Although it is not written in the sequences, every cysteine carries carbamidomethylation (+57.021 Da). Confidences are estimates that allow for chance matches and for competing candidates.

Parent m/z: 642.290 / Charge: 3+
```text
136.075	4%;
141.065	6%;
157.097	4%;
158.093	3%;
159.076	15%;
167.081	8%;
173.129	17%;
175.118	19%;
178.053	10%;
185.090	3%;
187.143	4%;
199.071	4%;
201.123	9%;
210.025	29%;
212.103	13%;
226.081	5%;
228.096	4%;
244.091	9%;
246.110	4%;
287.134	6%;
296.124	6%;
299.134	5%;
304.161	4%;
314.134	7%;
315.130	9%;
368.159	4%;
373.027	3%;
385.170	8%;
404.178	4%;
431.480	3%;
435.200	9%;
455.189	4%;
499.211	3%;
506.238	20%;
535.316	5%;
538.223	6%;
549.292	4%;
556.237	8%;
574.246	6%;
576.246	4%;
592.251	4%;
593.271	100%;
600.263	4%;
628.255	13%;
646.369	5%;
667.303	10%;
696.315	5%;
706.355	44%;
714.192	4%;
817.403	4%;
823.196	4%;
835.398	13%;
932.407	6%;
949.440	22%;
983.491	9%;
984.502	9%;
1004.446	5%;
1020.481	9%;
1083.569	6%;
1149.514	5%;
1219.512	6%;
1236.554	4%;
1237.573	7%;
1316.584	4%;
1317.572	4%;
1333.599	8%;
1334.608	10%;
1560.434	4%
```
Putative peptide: ASASSSTPSEANEISAMER
Estimated confidence: 99%
Modifications: none
Explained intensity: 72%
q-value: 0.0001
Taxon: Trypanosoma cruzi
Precursor neutral mass: 1923.848 Da
Order not shown by the fragments: A1-S2, A3-S5, S6-T7
Explained peaks: y5 at 593.271; y6 at 706.355; y8 at 949.440; y4 at 506.238; y1 at 175.118; int. IS-CO at 173.129; b2 at 159.076; y7 at 835.398; int. PSEANE at 628.255; b3-H2O at 212.103; y12^2 at 667.303; y12 M+1 at 1334.608; y9 at 1020.481; int. EAN at 315.130; int. NE at 244.091; y3 at 435.200; int. IS at 201.123; int. PSEA at 385.170; y12 at 1333.599; int. PSE at 314.134; b13 at 1219.512; y8-NH3 at 932.407; y2-NH3 at 287.134; int. PSE-H2O at 296.124; b7-H2O at 574.246; b2-H2O at 141.065; b4-H2O at 299.134; y10 at 1149.514; int. NE-H2O at 226.081; y2 at 304.161; y11 at 1236.554; b7 at 592.251; int. SAS at 246.110; int. SAS-H2O at 228.096; y5-NH3 at 576.246; y12-NH3 at 1316.584; b5 at 404.178; int. PSEAN at 499.211; y1-NH3 at 158.093

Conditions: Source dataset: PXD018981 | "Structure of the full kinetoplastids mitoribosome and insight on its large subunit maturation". The study's record names Leishmania tarentolae and Trypanosoma cruzi cruzi. Cleaved with trypsin. Source instrument: Q Exactive.